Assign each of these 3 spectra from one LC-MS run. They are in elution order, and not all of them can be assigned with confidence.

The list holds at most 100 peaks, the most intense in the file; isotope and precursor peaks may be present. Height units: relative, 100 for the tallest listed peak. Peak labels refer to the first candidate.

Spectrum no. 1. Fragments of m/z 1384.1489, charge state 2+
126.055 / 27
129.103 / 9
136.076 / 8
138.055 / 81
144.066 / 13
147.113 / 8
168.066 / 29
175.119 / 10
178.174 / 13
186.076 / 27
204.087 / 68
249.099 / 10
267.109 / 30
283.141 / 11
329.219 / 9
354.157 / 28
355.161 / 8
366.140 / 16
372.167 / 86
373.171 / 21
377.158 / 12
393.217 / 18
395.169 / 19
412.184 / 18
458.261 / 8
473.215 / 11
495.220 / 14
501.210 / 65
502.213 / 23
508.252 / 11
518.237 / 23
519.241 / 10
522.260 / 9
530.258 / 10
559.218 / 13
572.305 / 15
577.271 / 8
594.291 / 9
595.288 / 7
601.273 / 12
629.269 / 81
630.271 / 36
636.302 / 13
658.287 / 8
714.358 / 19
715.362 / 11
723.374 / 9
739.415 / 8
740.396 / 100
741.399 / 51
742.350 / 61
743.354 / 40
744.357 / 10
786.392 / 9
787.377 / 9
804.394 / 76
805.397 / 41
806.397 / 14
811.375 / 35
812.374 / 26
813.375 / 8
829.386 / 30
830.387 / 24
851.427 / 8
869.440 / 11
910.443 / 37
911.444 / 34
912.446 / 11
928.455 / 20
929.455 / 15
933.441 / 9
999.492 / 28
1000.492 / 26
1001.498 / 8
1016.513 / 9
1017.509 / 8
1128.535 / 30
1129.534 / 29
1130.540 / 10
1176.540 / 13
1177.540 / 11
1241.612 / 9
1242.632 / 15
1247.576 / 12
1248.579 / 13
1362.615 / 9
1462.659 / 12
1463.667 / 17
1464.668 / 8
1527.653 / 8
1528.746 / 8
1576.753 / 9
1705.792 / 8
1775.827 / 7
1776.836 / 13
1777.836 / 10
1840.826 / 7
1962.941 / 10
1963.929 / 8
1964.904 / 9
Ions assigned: y1 +K at 147.113, y3 +M[Oxidation]V at 393.217, y4 +Q[Deamidated] at 522.260, y5 +N at 636.302, y7 +PA at 804.394, y8 +E at 933.441, b3 +AYH at 372.167, b4 +E at 501.210, b5 +Q at 629.269, b6 +L at 742.350, b7 +S at 829.386, b8 +V at 928.455, b9 +A at 999.492, b10 +E at 1128.535, b11 +I at 1241.612, y1-H2O at 129.103, y3-CH4SO at 329.219, y4-CH4SO at 458.261, y5-CH4SO at 572.305, y7-CH4SO at 740.396, y8-CH4SO at 869.440, y9-CH4SO at 1016.513, y10-CH4SO at 1176.540, y11-CH4SO at 1247.576, y13-CH4SO at 1462.659, y16-CH4SO at 1775.827, b3-H2O at 354.157, b7-H2O at 811.375, b8-H2O at 910.443, a4 at 473.215, a5 at 601.273, a6 at 714.358, int(HE-H2O) at 249.099, int(HE) at 267.109, int(PAN) at 283.141, int(HEQ-H2O) at 377.158, int(HEQ) at 395.169, int(EPAN) at 412.184, int(HEQL) at 508.252, int(PANQ[Deamidated]M[Oxidation]) at 559.218, int(PANQ[Deamidated]M[Oxidation]V) at 658.287, immonium Y at 136.076, b3-H2O+i at 355.161, b3+i at 373.171, b4+i at 502.213, b5+i at 630.271, a6+i at 715.362, y7-CH4SO+i at 741.399, b6+i at 743.354, b6+2i at 744.357, y7+i at 805.397, y7+2i at 806.397, b7-H2O+i at 812.374, b7-H2O+2i at 813.375, b7+i at 830.387, b8-H2O+i at 911.444, b8-H2O+2i at 912.446, b8+i at 929.455, b9+i at 1000.492, b9+2i at 1001.498, y9-CH4SO+i at 1017.509, b10+i at 1129.534, b10+2i at 1130.540, y10-CH4SO+i at 1177.540, y11-CH4SO+i at 1248.579, y13-CH4SO+i at 1463.667, y13-CH4SO+2i at 1464.668, y16-CH4SO+i at 1776.836, y16-CH4SO+2i at 1777.836
Match: AYHEQLSVAEITNAC[Carbamidomethyl]FEPANQ[Deamidated]M[Oxidation]VK, 98%
Measured neutral mass: 2766.283 Da

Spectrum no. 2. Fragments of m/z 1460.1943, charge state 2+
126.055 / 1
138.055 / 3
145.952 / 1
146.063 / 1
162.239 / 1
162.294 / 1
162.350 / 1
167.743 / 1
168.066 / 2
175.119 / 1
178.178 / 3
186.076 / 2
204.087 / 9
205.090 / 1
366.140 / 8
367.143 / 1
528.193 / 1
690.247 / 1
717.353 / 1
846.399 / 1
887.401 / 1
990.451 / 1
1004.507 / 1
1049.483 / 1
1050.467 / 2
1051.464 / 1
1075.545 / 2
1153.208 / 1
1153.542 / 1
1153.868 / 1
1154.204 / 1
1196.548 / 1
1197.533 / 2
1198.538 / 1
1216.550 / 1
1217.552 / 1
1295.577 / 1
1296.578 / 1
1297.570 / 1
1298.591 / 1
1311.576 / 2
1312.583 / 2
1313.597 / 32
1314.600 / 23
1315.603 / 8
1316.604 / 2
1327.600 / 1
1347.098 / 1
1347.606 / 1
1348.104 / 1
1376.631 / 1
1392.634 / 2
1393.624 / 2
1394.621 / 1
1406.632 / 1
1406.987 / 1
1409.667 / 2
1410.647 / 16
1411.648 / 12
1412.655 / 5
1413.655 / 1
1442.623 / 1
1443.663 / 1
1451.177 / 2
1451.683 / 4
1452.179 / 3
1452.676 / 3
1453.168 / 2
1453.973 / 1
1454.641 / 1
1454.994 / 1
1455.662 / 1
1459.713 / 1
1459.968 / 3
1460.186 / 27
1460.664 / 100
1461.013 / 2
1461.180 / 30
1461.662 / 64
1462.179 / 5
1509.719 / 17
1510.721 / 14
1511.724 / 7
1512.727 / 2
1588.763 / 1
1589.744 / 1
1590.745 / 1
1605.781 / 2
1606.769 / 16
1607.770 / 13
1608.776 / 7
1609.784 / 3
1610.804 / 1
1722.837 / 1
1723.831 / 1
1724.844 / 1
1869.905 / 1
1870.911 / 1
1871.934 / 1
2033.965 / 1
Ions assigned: y1 +R at 175.119, y6 at 717.353, y7 +E at 846.399, y9 +GS at 990.451, y11 +PE at 1216.550, y12 +P at 1313.597, y14 +PV at 1509.719, y16 +NV at 1722.837, y17 +F at 1869.905, y24(2+) at 1347.098, b8 at 887.401, b9 +Y at 1050.467, b10 +F at 1197.533, b11 +N at 1311.576, b12 +V at 1410.647, b14 +PV at 1606.769, b12-H2O at 1392.634, b12-NH3 at 1393.624, b14-H2O at 1588.763, b14-NH3 at 1589.744, p-H2O(2+) at 1451.177, p(2+) at 1460.186, b9+i at 1051.464, b10+i at 1198.538, y11+i at 1217.552, b11+i at 1312.583, y12+i at 1314.600, y12+2i at 1315.603, y12+3i at 1316.604, y24(2+)+i at 1347.606, y24(2+)+2i at 1348.104, b12-NH3+i at 1394.621, b12+i at 1411.648, b12+2i at 1412.655, b12+3i at 1413.655, p-H2O(2+)+i at 1451.683, p-H2O(2+)+2i at 1452.179, p-H2O(2+)+3i at 1452.676, y14+i at 1510.721, y14+2i at 1511.724, y14+3i at 1512.727, b14-NH3+i at 1590.745, b14+i at 1607.770, b14+2i at 1608.776, b14+3i at 1609.784, y16+i at 1723.831, y16+2i at 1724.844, y17+i at 1870.911
Match: LLSQ[Deamidated]EEGEYFNVPVPPEGSEGNEELR, 80%
Measured neutral mass: 2918.374 Da

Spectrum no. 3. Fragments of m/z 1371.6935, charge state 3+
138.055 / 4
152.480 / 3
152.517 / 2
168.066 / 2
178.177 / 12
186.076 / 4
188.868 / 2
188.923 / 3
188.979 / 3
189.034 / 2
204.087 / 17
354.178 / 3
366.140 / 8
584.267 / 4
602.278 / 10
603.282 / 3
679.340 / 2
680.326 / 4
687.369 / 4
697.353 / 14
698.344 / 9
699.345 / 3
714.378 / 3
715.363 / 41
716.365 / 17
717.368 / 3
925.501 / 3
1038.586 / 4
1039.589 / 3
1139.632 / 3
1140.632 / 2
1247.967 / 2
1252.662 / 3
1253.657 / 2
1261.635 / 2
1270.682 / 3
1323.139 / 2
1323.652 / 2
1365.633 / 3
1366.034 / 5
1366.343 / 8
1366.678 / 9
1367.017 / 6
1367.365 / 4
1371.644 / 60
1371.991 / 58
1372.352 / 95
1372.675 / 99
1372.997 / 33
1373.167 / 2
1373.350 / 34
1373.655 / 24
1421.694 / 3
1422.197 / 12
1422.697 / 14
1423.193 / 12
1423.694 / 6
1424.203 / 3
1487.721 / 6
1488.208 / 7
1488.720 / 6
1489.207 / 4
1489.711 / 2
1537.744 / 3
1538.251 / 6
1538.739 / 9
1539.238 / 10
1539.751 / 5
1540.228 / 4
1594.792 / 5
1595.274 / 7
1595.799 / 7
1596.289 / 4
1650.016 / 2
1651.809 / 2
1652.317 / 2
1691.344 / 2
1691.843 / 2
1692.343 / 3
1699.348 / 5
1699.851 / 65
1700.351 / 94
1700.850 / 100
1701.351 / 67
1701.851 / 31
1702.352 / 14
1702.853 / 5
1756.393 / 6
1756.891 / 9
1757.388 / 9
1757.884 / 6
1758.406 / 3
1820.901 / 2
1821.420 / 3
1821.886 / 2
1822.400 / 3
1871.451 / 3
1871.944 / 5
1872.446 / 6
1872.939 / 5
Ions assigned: y11(2+) at 679.340, y24(2+) at 1373.655, y25(2+) +P at 1422.197, y26(2+) +M at 1487.721, y27(2+) +T at 1538.251, y28(2+) +L at 1594.792, y30(2+) +PI at 1699.851, y31(2+) +I at 1756.393, y33(2+) +TQ[Deamidated] at 1871.451, b6 at 602.278, b7 +I at 715.363, b9 +PI at 925.501, b10 +L at 1038.586, b11 +T at 1139.632, b12 +M at 1270.682, b4-H2O at 354.178, b6-H2O at 584.267, b7-H2O at 697.353, b7-NH3 at 698.344, b12-H2O at 1252.662, a7 at 687.369, b6+i at 603.282, b7-NH3+i at 699.345, b7+i at 716.365, b7+2i at 717.368, b10+i at 1039.589, b11+i at 1140.632, b12-H2O+i at 1253.657, y25(2+)+i at 1422.697, y25(2+)+2i at 1423.193, y25(2+)+3i at 1423.694, y30(2+)+i at 1700.351, y30(2+)+2i at 1700.850, y30(2+)+3i at 1701.351, y31(2+)+i at 1756.891, y31(2+)+2i at 1757.388, y31(2+)+3i at 1757.884, y33(2+)+i at 1871.944, y33(2+)+2i at 1872.446, y33(2+)+3i at 1872.939
Match: NGSITQ[Deamidated]IPILTMPNDDITHPIPDLTGYITEGQ[Deamidated]IYVDR, 55% or NGSITQ[Deamidated]IPILTMPNDDITHPIPDLTGYITEGQIYVDR[Deamidated], 30%
Too few site-determining ions to place the modification firmly.
Measured neutral mass: 4112.059 Da

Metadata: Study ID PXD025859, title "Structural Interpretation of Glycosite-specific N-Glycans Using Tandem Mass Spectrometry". Conditions of this sample: organism: Mus musculus; material: brain; treatment: sialidase. Digest: trypsin. Instrument: Orbitrap Fusion Lumos; fragmentation: HCD.